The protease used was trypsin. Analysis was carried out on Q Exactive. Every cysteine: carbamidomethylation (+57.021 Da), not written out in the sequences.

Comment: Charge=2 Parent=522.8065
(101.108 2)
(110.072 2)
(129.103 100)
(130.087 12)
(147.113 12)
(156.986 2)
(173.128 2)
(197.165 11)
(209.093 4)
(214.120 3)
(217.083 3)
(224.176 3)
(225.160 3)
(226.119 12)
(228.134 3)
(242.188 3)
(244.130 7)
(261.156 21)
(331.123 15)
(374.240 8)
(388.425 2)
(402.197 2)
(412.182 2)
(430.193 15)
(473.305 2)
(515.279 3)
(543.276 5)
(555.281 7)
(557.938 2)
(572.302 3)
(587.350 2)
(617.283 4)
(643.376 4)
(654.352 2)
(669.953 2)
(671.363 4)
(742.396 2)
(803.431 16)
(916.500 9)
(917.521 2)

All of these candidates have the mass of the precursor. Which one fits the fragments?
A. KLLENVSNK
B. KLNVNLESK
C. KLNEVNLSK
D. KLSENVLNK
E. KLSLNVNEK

Candidate D. Compare the matched b and y ions: 5 for A, 4 for B, 4 for C, 10 for D and 4 for E.

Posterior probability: 0.99
Matched peaks:
  101.11 a1
  129.10 y1-H2O
  130.09 y1-NH3
  147.11 y1
  224.18 b2-H2O
  225.16 b2-NH3
  242.19 b2
  244.13 y2-NH3
  261.16 y2
  331.12 internal SEN
  374.24 y3
  430.19 internal SENV
  473.31 y4
  555.28 b5-NH3
  572.30 b5
  587.35 y5
  643.38 a6
  654.35 b6-NH3
  671.36 b6
  803.43 y7
  916.50 y8